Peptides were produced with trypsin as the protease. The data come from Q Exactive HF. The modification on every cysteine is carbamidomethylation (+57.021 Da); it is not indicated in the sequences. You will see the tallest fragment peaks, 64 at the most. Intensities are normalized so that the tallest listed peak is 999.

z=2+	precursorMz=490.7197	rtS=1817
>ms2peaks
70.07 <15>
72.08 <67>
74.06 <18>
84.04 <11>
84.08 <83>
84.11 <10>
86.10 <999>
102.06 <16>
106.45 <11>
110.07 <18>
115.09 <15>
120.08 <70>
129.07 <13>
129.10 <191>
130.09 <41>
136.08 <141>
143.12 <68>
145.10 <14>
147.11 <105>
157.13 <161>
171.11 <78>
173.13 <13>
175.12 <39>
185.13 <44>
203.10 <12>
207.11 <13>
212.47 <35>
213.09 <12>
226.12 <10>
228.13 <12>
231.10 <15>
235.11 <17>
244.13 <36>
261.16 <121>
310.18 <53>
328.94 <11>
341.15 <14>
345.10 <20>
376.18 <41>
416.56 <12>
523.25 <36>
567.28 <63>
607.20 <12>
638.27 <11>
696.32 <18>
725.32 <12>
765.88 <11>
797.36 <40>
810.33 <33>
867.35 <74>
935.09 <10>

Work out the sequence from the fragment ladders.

Precursor m/z = 490.7197, charge = 2+, neutral mass = 979.425 Da.

Starting from water plus a proton (19.018), the y series reads from the C-terminus:
y1 147.11: +128.09 = K
y2 261.16: +114.05 = N
y3 376.18: +115.02 = D
y4 523.25: +147.07 = F
y5 638.27: +115.02 = D
y7 810.33: +172.06 = a gap that could be D + G
y8 867.35: +57.02 = G
Gap between the last y ion and the whole peptide (MH+): 113.08 = L/I

b ladder as read from the N-terminus, with a proton (1.007) as the base:
b2 171.11: +170.10 = a gap that could be A + V, or G + L/I
b3 228.13: +57.02 = G

The complement of y 638.27 lies 115.04 from b 228.13: D

The peptide comes out as LGGDDFDNK, calculated mass 979.425 Da. The masses do not tell L from I, so that choice is not read from the ladders.

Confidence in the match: firm
Fragment matches: 147.11 [y1], 261.16 [y2], 376.18 [y3], 523.25 [y4], 638.27 [y5], 810.33 [y7], 867.35 [y8], 171.11 [b2], 228.13 [b3], 129.10 [y1-H2O], 130.09 [y1-NH3], 244.13 [y2-NH3], 143.12 [a2], 345.10 [internal GGDD], 84.08 [Imm-K-NH3], 86.10 [Imm-L/I], 120.08 [Imm-F]